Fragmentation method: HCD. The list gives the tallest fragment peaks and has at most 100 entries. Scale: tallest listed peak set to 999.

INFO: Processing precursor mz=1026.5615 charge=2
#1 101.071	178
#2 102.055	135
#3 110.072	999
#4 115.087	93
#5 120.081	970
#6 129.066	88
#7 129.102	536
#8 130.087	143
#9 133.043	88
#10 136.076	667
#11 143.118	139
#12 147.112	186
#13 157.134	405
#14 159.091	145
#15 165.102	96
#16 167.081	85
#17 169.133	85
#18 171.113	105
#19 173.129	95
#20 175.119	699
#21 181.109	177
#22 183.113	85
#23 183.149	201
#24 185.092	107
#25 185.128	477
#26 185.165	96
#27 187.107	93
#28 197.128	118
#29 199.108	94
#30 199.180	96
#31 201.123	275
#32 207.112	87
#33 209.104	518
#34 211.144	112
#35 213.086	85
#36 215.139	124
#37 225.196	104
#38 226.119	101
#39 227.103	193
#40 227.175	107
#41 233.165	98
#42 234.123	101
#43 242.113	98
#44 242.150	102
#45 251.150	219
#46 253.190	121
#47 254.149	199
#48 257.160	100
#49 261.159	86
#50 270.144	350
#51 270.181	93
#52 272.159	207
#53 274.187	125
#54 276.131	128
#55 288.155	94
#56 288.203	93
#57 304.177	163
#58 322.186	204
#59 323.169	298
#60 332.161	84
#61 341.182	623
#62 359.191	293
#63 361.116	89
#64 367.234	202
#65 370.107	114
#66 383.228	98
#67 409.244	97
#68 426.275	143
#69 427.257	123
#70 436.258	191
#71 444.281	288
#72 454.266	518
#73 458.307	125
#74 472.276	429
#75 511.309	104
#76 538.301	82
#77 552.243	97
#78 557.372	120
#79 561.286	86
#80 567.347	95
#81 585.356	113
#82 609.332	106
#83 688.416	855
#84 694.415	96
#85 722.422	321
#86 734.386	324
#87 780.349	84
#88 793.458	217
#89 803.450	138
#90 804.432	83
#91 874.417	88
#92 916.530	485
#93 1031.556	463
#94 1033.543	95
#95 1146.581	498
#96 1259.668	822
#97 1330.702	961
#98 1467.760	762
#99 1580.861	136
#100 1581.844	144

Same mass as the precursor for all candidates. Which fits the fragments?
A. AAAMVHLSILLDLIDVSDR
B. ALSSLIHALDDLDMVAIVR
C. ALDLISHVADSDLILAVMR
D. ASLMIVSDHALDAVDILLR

Answer: B
b and y ions with a match: 1 for A, 21 for B, 2 for C and 3 for D.

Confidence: 0.99
Fragment annotation:
m/z 175.12: y1
m/z 274.19: y2
m/z 458.31: y4
m/z 557.37: y5
m/z 688.42: y6
m/z 803.45: y7
m/z 916.53: y8
m/z 1031.56: y9
m/z 1146.58: y10
m/z 1259.67: y11
m/z 1330.70: y12
m/z 1467.76: y13
m/z 734.39: y13++
m/z 1580.86: y14
m/z 185.13: b2
m/z 272.16: b3
m/z 359.19: b4
m/z 472.28: b5
m/z 585.36: b6
m/z 722.42: b7
m/z 793.46: b8
m/z 257.16: y2-NH3
m/z 254.15: b3-H2O
m/z 341.18: b4-H2O
m/z 454.27: b5-H2O
m/z 567.35: b6-H2O
m/z 157.13: a2
m/z 444.28: a5
m/z 143.12: internal VA-CO
m/z 171.11: internal VA
m/z 173.13: internal LS-CO
m/z 181.11: internal HA-CO
m/z 183.11: internal LS-H2O
m/z 199.18: internal LI-CO
m/z 201.12: internal LS
m/z 209.10: internal HA
m/z 227.18: internal LI
m/z 251.15: internal IH
m/z 270.14: internal LSS-H2O
m/z 288.16: internal LSS
m/z 322.19: internal IHA
m/z 110.07: immonium H